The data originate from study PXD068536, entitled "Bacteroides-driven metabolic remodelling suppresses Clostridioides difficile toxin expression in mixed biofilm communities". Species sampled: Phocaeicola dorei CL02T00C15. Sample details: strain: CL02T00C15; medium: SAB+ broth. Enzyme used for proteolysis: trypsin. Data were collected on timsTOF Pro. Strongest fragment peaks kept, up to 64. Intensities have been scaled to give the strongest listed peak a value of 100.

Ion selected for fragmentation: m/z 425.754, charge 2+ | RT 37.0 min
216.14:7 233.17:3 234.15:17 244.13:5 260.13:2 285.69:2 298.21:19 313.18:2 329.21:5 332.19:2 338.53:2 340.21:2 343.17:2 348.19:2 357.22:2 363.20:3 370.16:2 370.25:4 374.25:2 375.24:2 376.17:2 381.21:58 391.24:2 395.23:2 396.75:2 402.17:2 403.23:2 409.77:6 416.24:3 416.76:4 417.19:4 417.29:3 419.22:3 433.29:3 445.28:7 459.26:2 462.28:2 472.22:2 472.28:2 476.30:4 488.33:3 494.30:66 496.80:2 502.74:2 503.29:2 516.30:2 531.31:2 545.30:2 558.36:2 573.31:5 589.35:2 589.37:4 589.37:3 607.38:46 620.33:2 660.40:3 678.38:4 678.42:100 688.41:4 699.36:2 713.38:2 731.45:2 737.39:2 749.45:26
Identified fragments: 234.15 = y2 | 381.21 = y3 | 494.30 = y4 | 607.38 = y5 | 678.42 = y6 | 749.45 = y7 | 244.13 = b3 | 357.22 = b4 | 589.37 = y5-H2O | 660.40 = y6-H2O | 731.45 = y7-H2O | 216.14 = a3 | 416.76 = p-H2O 2+ | 298.21 = internal AIL | 348.19 = internal LFS | 445.28 = internal AILF
Putative peptide: TAAILFSK (high, 98%)
Monoisotopic mass: 849.4960 Da | Bonds covered: 6 of 7 | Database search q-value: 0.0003 | Neutral mass: 849.493 Da | Order taken from the database: S7-K8